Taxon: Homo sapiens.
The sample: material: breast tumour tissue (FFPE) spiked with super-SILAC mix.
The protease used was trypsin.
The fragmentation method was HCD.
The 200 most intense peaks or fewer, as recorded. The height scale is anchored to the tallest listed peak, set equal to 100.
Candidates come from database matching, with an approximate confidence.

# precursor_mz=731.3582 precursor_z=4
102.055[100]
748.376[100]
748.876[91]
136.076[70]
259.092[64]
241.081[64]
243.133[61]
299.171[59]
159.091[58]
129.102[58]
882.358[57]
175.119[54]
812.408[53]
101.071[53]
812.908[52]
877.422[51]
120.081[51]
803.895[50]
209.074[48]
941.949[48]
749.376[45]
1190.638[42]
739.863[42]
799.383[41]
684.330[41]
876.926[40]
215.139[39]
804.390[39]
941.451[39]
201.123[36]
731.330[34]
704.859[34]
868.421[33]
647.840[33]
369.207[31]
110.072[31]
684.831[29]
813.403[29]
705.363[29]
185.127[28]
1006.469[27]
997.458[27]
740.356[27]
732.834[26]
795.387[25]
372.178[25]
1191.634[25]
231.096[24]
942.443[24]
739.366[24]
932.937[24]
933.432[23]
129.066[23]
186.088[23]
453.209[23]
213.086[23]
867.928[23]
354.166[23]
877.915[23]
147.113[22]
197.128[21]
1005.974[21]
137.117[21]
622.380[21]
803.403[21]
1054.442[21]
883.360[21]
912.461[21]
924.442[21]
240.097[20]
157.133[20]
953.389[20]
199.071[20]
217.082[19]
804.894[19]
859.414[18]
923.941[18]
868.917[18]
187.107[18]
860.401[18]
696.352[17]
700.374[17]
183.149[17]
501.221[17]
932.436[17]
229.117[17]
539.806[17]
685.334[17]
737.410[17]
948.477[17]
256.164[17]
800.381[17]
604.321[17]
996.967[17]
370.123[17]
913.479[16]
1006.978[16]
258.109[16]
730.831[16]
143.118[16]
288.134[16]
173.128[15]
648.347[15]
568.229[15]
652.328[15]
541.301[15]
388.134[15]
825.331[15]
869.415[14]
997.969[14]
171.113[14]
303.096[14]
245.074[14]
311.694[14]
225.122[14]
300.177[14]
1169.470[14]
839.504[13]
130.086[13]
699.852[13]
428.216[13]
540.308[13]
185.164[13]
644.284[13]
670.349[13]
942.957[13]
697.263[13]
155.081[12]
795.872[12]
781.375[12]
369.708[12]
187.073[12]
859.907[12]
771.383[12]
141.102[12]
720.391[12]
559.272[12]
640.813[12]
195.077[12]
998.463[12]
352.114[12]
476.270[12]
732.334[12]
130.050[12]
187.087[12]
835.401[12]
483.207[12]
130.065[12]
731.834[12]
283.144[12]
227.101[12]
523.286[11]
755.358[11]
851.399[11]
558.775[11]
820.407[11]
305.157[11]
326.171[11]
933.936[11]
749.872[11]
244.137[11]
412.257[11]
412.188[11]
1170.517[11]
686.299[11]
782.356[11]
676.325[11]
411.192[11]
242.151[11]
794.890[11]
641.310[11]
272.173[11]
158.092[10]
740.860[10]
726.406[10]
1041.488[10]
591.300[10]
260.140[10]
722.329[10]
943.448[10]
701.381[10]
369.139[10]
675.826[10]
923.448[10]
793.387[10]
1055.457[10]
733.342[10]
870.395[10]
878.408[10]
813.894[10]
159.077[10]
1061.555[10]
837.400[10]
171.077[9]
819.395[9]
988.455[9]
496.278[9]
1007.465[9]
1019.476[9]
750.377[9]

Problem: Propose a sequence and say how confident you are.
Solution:
- LGQLEEELEEEQSNSELLN[+0.9840]DRYRK [0.99]

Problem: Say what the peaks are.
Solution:
mz,ion
101.071,Q immonium
102.055,E immonium
129.102,y1-H2O
130.086,y1-NH3
136.076,Y immonium
143.118,a2
147.113,y1
171.113,b2
299.171,b3
300.177,b3 M+1
311.694,y4 2+
354.166,int(LEE-H2O)
369.207,y5 2+
369.708,y5 2+ M+1
370.123,int(EEE-H2O)
372.178,int(LEE)
388.134,int(EEE)
412.257,b4
428.216,int(GQLE)
476.270,int(RYR)
501.221,int(LEEE)
523.286,b5-H2O
539.806,y8 2+
540.308,y8 2+ M+1
541.301,b5
591.300,int(DRYR)
604.321,y9 2+
622.380,y4
647.840,y10 2+
648.347,y10 2+ M+1
652.328,b6-H2O
670.349,b6
696.352,y11-NH3 2+
704.859,y11 2+
705.363,y11 2+ M+1
720.391,y5-NH3
737.410,y5
739.366,y12-H2O 2+
739.863,y12-NH3 2+
748.376,y12 2+
748.876,y12 2+ M+1
749.376,y12 2+ M+2
749.872,y12 2+ M+3
771.383,a7
781.375,b7-H2O
782.356,b7-NH3
799.383,b7
800.381,b7 M+1
803.403,y13-H2O 2+
803.895,y13-NH3 2+
804.390,y13-NH3 2+ M+1
804.894,y13-NH3 2+ M+2
812.408,y13 2+
812.908,y13 2+ M+1
813.403,y13 2+ M+2
835.401,y6-NH3
867.928,y14-H2O 2+
868.421,y14-NH3 2+
868.917,y14-NH3 2+ M+1
869.415,y14-NH3 2+ M+2
876.926,y14 2+
877.422,y14 2+ M+1
912.461,b8
932.436,y15-H2O 2+
932.937,y15-NH3 2+
933.432,y15-NH3 2+ M+1
933.936,y15-NH3 2+ M+2
941.451,y15 2+
941.949,y15 2+ M+1
942.443,y15 2+ M+2
948.477,y7-NH3
996.967,y16-H2O 2+
997.458,y16-NH3 2+
1005.974,y16 2+
1006.469,y16 2+ M+1
1006.978,y16 2+ M+2
1061.555,y8-NH3
1190.638,y9-NH3
1191.634,y9-NH3 M+1

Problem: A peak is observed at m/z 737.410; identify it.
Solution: m/z 737.410 = y5; the last 5 residues (DRYRK), charge 1+.

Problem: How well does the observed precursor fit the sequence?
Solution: Theoretical m/z = 731.3545, thus error = +5.0 ppm.

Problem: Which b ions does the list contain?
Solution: b2, b3, b4, b5, b6, b7 and b8.

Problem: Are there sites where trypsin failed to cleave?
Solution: 2 left uncut: after R21 and R23.